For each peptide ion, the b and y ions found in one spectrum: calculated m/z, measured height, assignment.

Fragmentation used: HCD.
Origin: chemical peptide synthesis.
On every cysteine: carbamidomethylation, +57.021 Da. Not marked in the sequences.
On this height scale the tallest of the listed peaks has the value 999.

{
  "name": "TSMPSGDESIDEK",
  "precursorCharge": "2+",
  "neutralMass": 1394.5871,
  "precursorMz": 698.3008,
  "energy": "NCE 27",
  "mass": [147.113, 189.087, 276.155, 320.127, 391.182, 417.180, 538.741, 591.298, 604.261, 720.341, 835.368, 892.389, 979.421, 1076.474, 1207.515],
  "RelativeIntensity": [20, 150, 60, 40, 30, 10, 999, 30, 350, 40, 20, 80, 140, 929, 60],
  "ann": ["y1", "b2", "y2", "b3", "y3", "b4", "y10²⁺", "y5", "y11²⁺", "y6", "y7", "y8", "y9", "y10", "y11"]
}

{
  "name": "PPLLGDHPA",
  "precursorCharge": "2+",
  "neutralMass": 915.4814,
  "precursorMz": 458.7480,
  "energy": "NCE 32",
  "mass": [187.108, 195.113, 308.197, 324.167, 365.698, 410.222, 414.224, 421.281, 439.194, 478.302, 496.215, 593.329, 609.299, 722.383, 730.388, 819.436],
  "RelativeIntensity": [999, 40, 70, 80, 80, 340, 20, 50, 20, 30, 100, 230, 290, 160, 320, 320],
  "ann": ["y2", "b2", "b3", "y3", "b7²⁺", "y8²⁺", "b8²⁺", "b4", "y4", "b5", "y5", "b6", "y6", "y7", "b7", "y8"]
}

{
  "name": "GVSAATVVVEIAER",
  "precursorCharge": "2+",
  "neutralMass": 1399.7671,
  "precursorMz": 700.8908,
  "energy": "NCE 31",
  "mass": [157.097, 175.119, 244.129, 304.162, 315.166, 375.199, 386.203, 487.251, 488.283, 586.320, 617.325, 685.388, 716.394, 815.462, 914.531, 1015.578, 1086.615, 1157.652, 1226.663, 1244.684],
  "RelativeIntensity": [130, 140, 140, 50, 90, 110, 90, 60, 160, 50, 220, 30, 509, 999, 480, 659, 370, 80, 30, 140],
  "ann": ["b2", "y1", "b3", "y2", "b4", "y3", "b5", "b6", "y4", "b7", "y5", "b8", "y6", "y7", "y8", "y9", "y10", "y11", "b13", "y12"]
}

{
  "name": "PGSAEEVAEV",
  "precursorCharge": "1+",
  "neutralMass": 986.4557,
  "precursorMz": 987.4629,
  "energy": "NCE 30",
  "mass": [155.081, 242.114, 313.151, 442.193, 571.236, 670.304, 741.341, 870.384],
  "RelativeIntensity": [30, 180, 310, 569, 999, 729, 400, 290],
  "ann": ["b2", "b3", "b4", "b5", "b6", "b7", "b8", "b9"]
}

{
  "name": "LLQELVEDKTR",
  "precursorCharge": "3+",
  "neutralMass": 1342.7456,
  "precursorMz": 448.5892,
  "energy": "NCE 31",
  "mass": [175.119, 202.634, 227.175, 260.148, 276.167, 324.669, 355.234, 374.203, 404.262, 430.745, 484.277, 495.267, 519.289, 559.296, 615.838, 648.331, 747.400, 860.484, 989.526],
  "RelativeIntensity": [123, 22, 168, 79, 123, 56, 11, 270, 415, 180, 56, 146, 415, 157, 168, 999, 730, 573, 393],
  "ann": ["y1", "y3²⁺", "b2", "y4²⁺", "y2", "y5²⁺", "b3", "y6²⁺", "y3", "y7²⁺", "b4", "y8²⁺", "y4", "y9²⁺", "y10²⁺", "y5", "y6", "y7", "y8"]
}

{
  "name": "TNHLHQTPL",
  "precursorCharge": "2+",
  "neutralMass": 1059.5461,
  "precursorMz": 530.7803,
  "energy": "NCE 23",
  "mass": [216.098, 229.155, 330.202, 353.157, 366.183, 416.707, 423.235, 458.261, 465.233, 466.241, 480.257, 595.320, 603.300, 708.404, 731.358, 832.406, 845.463],
  "RelativeIntensity": [40, 999, 110, 50, 20, 140, 80, 20, 70, 50, 30, 40, 80, 30, 130, 619, 60],
  "ann": ["b2", "y2", "y3", "b3", "b6²⁺", "b7²⁺", "y7²⁺", "y4", "b8²⁺", "b4", "y8²⁺", "y5", "b5", "y6", "b6", "b7", "y7"]
}

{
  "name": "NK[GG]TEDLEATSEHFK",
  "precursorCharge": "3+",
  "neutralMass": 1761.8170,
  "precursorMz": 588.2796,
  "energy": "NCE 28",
  "mass": [147.113, 294.181, 324.161, 357.188, 374.685, 410.203, 431.240, 458.236, 472.720, 474.725, 531.267, 560.283, 588.780, 647.315, 653.302, 702.305, 703.825, 735.329, 748.362, 815.389, 819.400, 824.894, 944.432, 948.442, 1176.553],
  "RelativeIntensity": [60, 80, 20, 50, 50, 50, 80, 20, 10, 180, 100, 80, 999, 260, 10, 70, 70, 10, 559, 80, 869, 30, 40, 689, 20],
  "ann": ["y1", "y2", "y5²⁺", "b2", "y6²⁺", "y7²⁺", "y3", "b3", "b7²⁺", "y8²⁺", "y9²⁺", "y4", "y10²⁺", "y5", "y11²⁺", "b5", "y12²⁺", "b12²⁺", "y6", "b6", "y7", "y13²⁺", "b7", "y8", "y10"]
}

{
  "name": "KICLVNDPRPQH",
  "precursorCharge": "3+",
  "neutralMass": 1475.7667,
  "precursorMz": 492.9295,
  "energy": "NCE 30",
  "mass": [156.077, 317.675, 381.188, 515.301, 614.369, 618.301, 634.342, 661.356, 843.439, 863.412],
  "RelativeIntensity": [110, 999, 30, 10, 20, 30, 60, 10, 180, 10],
  "ann": ["y1", "y5²⁺", "y3", "b4", "b5", "y10²⁺", "y5", "b11²⁺", "b7", "y7"]
}

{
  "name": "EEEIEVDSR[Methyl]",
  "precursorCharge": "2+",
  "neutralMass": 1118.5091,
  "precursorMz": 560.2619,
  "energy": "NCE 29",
  "mass": [189.135, 259.092, 276.167, 366.698, 388.135, 391.194, 490.262, 501.219, 619.305, 732.389, 861.431],
  "RelativeIntensity": [30, 150, 360, 40, 130, 310, 430, 20, 999, 340, 340],
  "ann": ["y1", "b2", "y2", "y6²⁺", "b3", "y3", "y4", "b4", "y5", "y6", "y7"]
}

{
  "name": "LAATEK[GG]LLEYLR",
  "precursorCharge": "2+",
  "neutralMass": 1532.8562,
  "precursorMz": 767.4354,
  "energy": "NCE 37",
  "mass": [175.119, 185.128, 256.166, 288.203, 451.266, 486.256, 524.811, 580.309, 693.393, 806.477, 1048.615, 1177.658, 1278.705, 1349.742],
  "RelativeIntensity": [370, 579, 100, 160, 390, 40, 80, 500, 819, 999, 659, 470, 360, 250],
  "ann": ["y1", "b2", "b3", "y2", "y3", "b5", "y7²⁺", "y4", "y5", "y6", "y7", "y8", "y9", "y10"]
}

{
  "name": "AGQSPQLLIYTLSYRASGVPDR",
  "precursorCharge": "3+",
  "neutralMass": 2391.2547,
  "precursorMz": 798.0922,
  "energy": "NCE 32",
  "mass": [129.066, 175.119, 257.124, 344.156, 387.199, 543.289, 554.281, 610.823, 630.321, 661.347, 682.352, 701.358, 742.878, 795.436, 799.420, 855.962, 912.504, 976.534, 1003.539, 1025.060, 1068.576],
  "RelativeIntensity": [60, 180, 110, 90, 50, 10, 20, 30, 20, 70, 20, 40, 300, 10, 390, 450, 350, 170, 30, 999, 340],
  "ann": ["b2", "y1", "b3", "b4", "y3", "y5", "y10²⁺", "y11²⁺", "y6", "y12²⁺", "b7", "y7", "y13²⁺", "b8", "y14²⁺", "y15²⁺", "y16²⁺", "y17²⁺", "b19²⁺", "y18²⁺", "y19²⁺"]
}